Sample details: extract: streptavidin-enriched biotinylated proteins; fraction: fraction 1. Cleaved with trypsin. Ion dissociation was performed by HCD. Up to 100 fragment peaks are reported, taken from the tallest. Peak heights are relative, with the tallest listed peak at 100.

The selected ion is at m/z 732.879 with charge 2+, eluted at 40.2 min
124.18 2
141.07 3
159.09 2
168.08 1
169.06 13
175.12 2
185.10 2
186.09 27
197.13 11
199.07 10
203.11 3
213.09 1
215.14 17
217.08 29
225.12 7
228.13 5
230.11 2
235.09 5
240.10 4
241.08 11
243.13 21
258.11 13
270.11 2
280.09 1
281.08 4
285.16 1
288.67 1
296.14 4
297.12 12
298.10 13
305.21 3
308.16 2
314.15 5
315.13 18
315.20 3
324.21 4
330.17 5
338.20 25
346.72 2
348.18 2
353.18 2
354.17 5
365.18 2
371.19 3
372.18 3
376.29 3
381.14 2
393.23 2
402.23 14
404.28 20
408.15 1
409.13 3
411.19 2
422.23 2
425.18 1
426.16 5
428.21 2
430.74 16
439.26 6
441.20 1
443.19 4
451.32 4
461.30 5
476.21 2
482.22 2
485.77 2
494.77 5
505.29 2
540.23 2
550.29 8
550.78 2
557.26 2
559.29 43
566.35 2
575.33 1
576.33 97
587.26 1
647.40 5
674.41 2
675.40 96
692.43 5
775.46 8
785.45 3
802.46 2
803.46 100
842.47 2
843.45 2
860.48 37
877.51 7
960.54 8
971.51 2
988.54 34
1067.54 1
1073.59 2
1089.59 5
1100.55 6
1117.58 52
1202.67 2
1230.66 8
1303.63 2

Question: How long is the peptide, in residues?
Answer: Its length is 11 residues.

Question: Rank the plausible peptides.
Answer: [TMTpro]-VGDVQGQELES
Assignment confidence: 99%

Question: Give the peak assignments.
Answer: 186.09 int. QG, 215.14 int. EL-CO, 217.08 y2-H2O, 225.12 int. EL-H2O, 228.13 int. VQ, 230.11 int. QE-CO, 235.09 y2, 240.10 int. QE-H2O, 243.13 int. EL, 258.11 int. QE, 285.16 int. VQG, 297.12 int. GQE-H2O, 305.21 whole tag, 314.15 int. QGQ, 315.13 int. GQE, 330.17 y3-H2O, 348.18 y3, 353.18 int. QEL-H2O, 354.17 int. ELE-H2O, 371.19 int. QEL, 372.18 int. ELE, 376.29 a1, 404.28 b1, 428.21 int. GQEL, 443.19 int. QGQE, 461.30 b2, 576.33 b3, 587.26 y5-H2O, 647.40 a4, 675.40 b4, 775.46 a5, 785.45 b5-H2O, 803.46 b5, 842.47 b6-H2O, 843.45 b6-NH3, 860.48 b6, 960.54 a7, 971.51 b7-NH3, 988.54 b7, 1089.59 a8, 1100.55 b8-NH3, 1117.58 b8, 1202.67 a9, 1230.66 b9

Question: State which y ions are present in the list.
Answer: y2 and y3.

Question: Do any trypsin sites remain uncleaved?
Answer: There are none.

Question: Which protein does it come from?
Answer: Deubiquitinating protein VCPIP1 (Vcpip1, Q8CDG3), residues 675 to 685.

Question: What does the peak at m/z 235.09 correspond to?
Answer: The annotation at m/z 235.09 is y2, which stands for the last 2 residues (ES), charge 1+.